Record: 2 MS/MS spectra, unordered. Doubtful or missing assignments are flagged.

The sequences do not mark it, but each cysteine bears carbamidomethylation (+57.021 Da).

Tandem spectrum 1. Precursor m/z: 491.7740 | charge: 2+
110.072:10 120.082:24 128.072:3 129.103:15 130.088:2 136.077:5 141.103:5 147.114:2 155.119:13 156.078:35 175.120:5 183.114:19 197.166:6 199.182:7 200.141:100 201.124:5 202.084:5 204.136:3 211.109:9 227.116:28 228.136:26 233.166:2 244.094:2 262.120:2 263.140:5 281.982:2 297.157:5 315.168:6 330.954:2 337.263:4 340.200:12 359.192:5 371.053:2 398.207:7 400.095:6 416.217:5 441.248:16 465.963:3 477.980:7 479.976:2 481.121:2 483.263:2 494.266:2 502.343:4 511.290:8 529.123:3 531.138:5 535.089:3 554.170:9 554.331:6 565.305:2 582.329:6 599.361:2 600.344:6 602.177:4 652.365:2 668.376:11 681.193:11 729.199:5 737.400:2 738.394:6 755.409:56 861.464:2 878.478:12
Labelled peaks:
| m/z | ion |
|---|---|
| 200.141 | a2 |
| 755.409 | y7 |
| 156.078 | y1 |
| 227.116 | y2 |
| 228.136 | b2 |
| 183.114 | internal-LS-H2O |
| 441.248 | y4 |
| 340.200 | y3 |
| 668.376 | y6 |
| 110.072 | H immonium |
| 211.109 | b2-NH3 |
| 315.168 | b3 |
| 554.331 | y5 |
| 297.157 | b3-H2O |
| 202.084 | internal-SN |
| 201.124 | internal-LS |
| 416.217 | internal-SNLT |
| 483.263 | p-NH3++ |
| 737.400 | y7-H2O |
Best hit: NLSNLTLAH
How sure: high, 99%
Calculated monoisotopic mass: 981.5243 Da
Share of listed intensity explained: 60%

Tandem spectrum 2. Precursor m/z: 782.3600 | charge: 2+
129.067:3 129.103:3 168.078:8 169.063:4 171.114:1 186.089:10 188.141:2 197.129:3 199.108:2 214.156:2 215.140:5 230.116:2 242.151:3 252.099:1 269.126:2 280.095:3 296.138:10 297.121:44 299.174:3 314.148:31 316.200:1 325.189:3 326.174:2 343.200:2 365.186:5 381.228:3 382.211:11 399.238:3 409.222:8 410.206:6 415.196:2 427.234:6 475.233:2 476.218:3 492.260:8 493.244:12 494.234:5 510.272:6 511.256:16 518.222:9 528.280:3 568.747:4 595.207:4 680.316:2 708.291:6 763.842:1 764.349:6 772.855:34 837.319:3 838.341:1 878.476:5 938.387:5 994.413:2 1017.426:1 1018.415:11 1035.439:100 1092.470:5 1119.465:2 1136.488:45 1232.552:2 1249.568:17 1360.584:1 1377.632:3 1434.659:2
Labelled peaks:
| m/z | ion |
|---|---|
| 1035.439 | y8 |
| 1136.488 | y9 |
| 1249.568 | y10 |
| 1018.415 | y8-NH3 |
| 518.222 | y8++ |
| 938.387 | y7 |
| 568.747 | y9++ |
| 1377.632 | y11 |
| 1119.465 | y9-NH3 |
| 680.316 | y11-H2O++ |
| 1232.552 | y10-NH3 |
| 1017.426 | y8-H2O |
Best hit: Q(deam)GQITPTELCQKC
How sure: medium, 70%
Also possible: QGQITPTELCQKC via the M+1 peak (very low, 10%); QGQ(deam)ITPTELCQKC (very low, 10%)

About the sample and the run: This one is from Homo sapiens. Dissociation method: HCD.